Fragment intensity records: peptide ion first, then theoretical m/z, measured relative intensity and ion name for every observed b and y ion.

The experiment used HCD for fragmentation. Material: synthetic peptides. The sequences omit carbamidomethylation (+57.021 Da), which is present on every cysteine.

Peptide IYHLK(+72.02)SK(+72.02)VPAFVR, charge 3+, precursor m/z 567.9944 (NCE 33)
1. 589.35[100] [y5]
2. 295.18[22] [y5²⁺]
3. 727.41[14] [b5]
4. 492.29[14] [y4]
5. 414.21[12] [b3]
6. 814.45[9] [b6]
7. 1014.56[9] [b7]
8. 175.12[9] [y1]
9. 421.26[9] [y3]
10. 527.30[7] [b4]
11. 688.41[6] [y6]
12. 1113.63[3] [b8]
13. 507.78[2] [b7²⁺]
14. 274.19[2] [y2]
15. 975.56[1] [y8]
16. 344.71[1] [y6²⁺]

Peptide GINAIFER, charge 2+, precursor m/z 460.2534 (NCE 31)
1. 749.39[100] [y6]
2. 451.23[66] [y3]
3. 564.31[47] [y4]
4. 635.35[30] [y5]
5. 171.11[30] [b2]
6. 285.16[27] [b3]
7. 175.12[25] [y1]
8. 356.19[11] [b4]
9. 304.16[4] [y2]
10. 469.28[1] [b5]
11. 745.39[1] [b7]
12. 282.66[1] [y4²⁺]

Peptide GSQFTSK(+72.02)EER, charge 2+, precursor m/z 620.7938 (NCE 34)
1. 821.40[100] [y6]
2. 968.47[85] [y7]
3. 720.35[54] [y5]
4. 175.12[19] [y1]
5. 633.32[19] [y4]
6. 304.16[15] [y2]
7. 433.20[15] [y3]
8. 273.12[11] [b3]
9. 145.06[7] [b2]
10. 1096.53[5] [y8]
11. 420.19[4] [b4]
12. 411.20[2] [y6²⁺]
13. 360.68[2] [y5²⁺]
14. 521.24[2] [b5]

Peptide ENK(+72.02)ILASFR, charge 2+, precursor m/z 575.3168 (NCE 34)
1. 593.34[100] [y5]
2. 706.42[64] [y6]
3. 480.26[40] [y4]
4. 175.12[33] [y1]
5. 444.21[24] [b3]
6. 409.22[19] [y3]
7. 906.54[16] [y7]
8. 322.19[6] [y2]
9. 557.29[5] [b4]
10. 244.09[3] [b2]

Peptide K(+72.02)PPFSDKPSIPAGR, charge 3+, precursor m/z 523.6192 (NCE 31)
1. 400.23[100] [y4]
2. 636.34[98] [y12²⁺]
3. 697.40[95] [y7]
4. 684.87[83] [y13²⁺]
5. 175.12[62] [y1]
6. 349.20[35] [y7²⁺]
7. 298.18[34] [b2]
8. 600.35[24] [y6]
9. 514.28[24] [y10²⁺]
10. 587.81[17] [y11²⁺]
11. 200.62[17] [y4²⁺]
12. 744.36[15] [b6]
13. 303.18[12] [y3]
14. 395.23[12] [b3]
15. 969.50[10] [b8]
16. 485.26[10] [b8²⁺]
17. 257.16[9] [y5²⁺]
18. 315.17[8] [b5²⁺]
19. 513.31[7] [y5]
20. 413.25[7] [y8²⁺]
21. 872.45[6] [b7]
22. 585.31[6] [b10²⁺]
23. 542.30[5] [b4]
24. 1174.62[4] [y11]
25. 940.52[4] [y9]
26. 1169.62[4] [b10]
27. 825.49[3] [y8]
28. 470.76[2] [y9²⁺]
29. 669.36[2] [b12²⁺]
30. 198.12[2] [b3²⁺]
31. 528.77[1] [b9²⁺]
32. 232.14[1] [y2]

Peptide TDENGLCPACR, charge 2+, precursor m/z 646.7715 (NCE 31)
1. 503.24[100] [y4]
2. 663.27[67] [y5]
3. 175.12[65] [y1]
4. 217.08[47] [b2]
5. 833.38[26] [y7]
6. 346.12[26] [b3]
7. 947.42[20] [y8]
8. 790.30[10] [b7]
9. 776.35[9] [y6]
10. 335.15[8] [y2]
11. 517.19[7] [b5]
12. 460.17[6] [b4]
13. 1076.46[6] [y9]
14. 332.14[4] [y5²⁺]
15. 406.19[3] [y3]
16. 1191.49[1] [y10]

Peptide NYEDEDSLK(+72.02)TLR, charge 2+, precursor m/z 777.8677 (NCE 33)
1. 1277.62[100] [y10]
2. 1148.58[94] [y9]
3. 789.48[52] [y6]
4. 904.51[50] [y7]
5. 1033.55[38] [y8]
6. 175.12[38] [y1]
7. 278.11[37] [b2]
8. 589.37[37] [y4]
9. 389.25[28] [y3]
10. 288.20[19] [y2]
11. 702.45[18] [y5]
12. 407.16[18] [b3]
13. 522.18[5] [b4]

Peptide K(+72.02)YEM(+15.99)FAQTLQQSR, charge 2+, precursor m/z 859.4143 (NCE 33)
1. 931.50[100] [y8]
2. 1078.56[83] [y9]
3. 860.46[72] [y7]
4. 732.40[64] [y6]
5. 493.23[61] [b3]
6. 364.19[52] [b2]
7. 518.27[46] [y4]
8. 631.35[35] [y5]
9. 390.21[33] [y3]
10. 1354.64[27] [y11]
11. 262.15[22] [y2]
12. 1225.60[21] [y10]
13. 175.12[20] [y1]
14. 640.26[16] [b4]
15. 1517.71[7] [y12]
16. 787.33[4] [b5]
17. 858.37[4] [b6]
18. 613.30[1] [y10²⁺]

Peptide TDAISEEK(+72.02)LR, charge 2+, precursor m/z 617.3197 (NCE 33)
1. 833.44[100] [y6]
2. 288.12[46] [b3]
3. 217.08[42] [b2]
4. 946.52[22] [y7]
5. 1017.56[18] [y8]
6. 175.12[15] [y1]
7. 746.40[15] [y5]
8. 288.20[11] [y2]
9. 617.36[10] [y4]
10. 488.32[5] [y3]
11. 1132.58[2] [y9]
12. 488.24[2] [b5]
13. 401.20[2] [b4]
14. 417.22[1] [y6²⁺]

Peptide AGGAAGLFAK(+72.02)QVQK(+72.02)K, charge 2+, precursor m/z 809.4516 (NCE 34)
1. 1120.64[100] [y8]
2. 973.57[62] [y7]
3. 257.12[50] [b4]
4. 1290.74[49] [y10]
5. 186.09[46] [b3]
6. 347.23[43] [y2]
7. 902.53[42] [y6]
8. 574.36[34] [y4]
9. 702.41[27] [y5]
10. 475.29[25] [y3]
11. 1361.78[24] [y11]
12. 385.18[23] [b6]
13. 147.11[21] [y1]
14. 1233.72[18] [y9]
15. 498.27[14] [b7]
16. 328.16[13] [b5]
17. 129.07[9] [b2]
18. 645.34[6] [b8]
19. 560.82[4] [y8²⁺]

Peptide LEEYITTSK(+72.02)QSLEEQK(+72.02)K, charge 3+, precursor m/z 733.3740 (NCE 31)
1. 243.13[100] [b2]
2. 933.49[92] [y7]
3. 604.33[86] [y4]
4. 147.11[60] [y1]
5. 535.24[54] [b4]
6. 372.18[49] [b3]
7. 347.23[43] [y2]
8. 648.32[40] [b5]
9. 1061.55[35] [y8]
10. 846.46[34] [y6]
11. 475.29[17] [y3]
12. 467.25[12] [y7²⁺]
13. 937.45[11] [b8]
14. 569.29[8] [b9²⁺]
15. 633.32[7] [b10²⁺]
16. 749.37[7] [b6]
17. 1348.70[7] [y10]
18. 1137.57[7] [b9]
19. 1026.50[6] [b16²⁺]
20. 926.45[4] [b15²⁺]
21. 1261.66[4] [y9]
22. 1449.74[3] [y11]
23. 1265.63[3] [b10]
24. 423.73[2] [y6²⁺]